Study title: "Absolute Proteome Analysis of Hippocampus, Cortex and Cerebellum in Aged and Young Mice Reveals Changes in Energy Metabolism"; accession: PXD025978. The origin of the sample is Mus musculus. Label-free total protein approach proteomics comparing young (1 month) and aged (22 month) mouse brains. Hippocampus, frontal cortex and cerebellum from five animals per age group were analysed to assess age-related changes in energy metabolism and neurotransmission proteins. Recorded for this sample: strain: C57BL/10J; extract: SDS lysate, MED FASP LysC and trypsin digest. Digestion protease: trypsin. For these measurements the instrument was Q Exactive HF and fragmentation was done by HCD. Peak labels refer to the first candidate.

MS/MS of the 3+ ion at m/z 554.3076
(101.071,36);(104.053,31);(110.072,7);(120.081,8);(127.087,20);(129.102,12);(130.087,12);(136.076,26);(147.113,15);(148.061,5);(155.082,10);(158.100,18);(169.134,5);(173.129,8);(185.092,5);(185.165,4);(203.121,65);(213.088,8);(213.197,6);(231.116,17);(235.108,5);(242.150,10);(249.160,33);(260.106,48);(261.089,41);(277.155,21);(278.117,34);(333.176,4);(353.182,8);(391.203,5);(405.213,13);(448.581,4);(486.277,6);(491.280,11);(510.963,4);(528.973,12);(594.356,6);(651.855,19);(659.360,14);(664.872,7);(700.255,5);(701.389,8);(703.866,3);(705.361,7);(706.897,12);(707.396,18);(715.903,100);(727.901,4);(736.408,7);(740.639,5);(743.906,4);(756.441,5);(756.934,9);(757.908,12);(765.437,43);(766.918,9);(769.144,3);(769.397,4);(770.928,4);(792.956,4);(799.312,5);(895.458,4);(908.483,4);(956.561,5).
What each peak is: 147.113 y1 +K; 333.176 y3 +GE; 353.182 y6 2+ +TRD; 659.360 y11 2+; 715.903 y12 2+ +L; 765.437 y13 2+ +V; 231.116 b2 +MV; 956.561 b8; 664.872 b11 2+ +TRD; 757.908 b13 2+ +GE; 129.102 y1-H2O; 130.087 y1-NH3; 706.897 y12-H2O 2+; 707.396 y12-NH3 2+; 203.121 a2; 104.053 imm(M)
Candidate: MVLIRTIETRDGEK
Posterior probability: 0.90
Mods: none
Chemical formula: C70H125N21O23S
Backbone bonds with an ion: 6 of 13
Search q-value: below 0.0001
From protein: Peripherin (Prph, P15331)
Species: Mus musculus
Observed mass: 1659.901 Da
Order taken from the database: I4-E8, T9-D11, G12-E13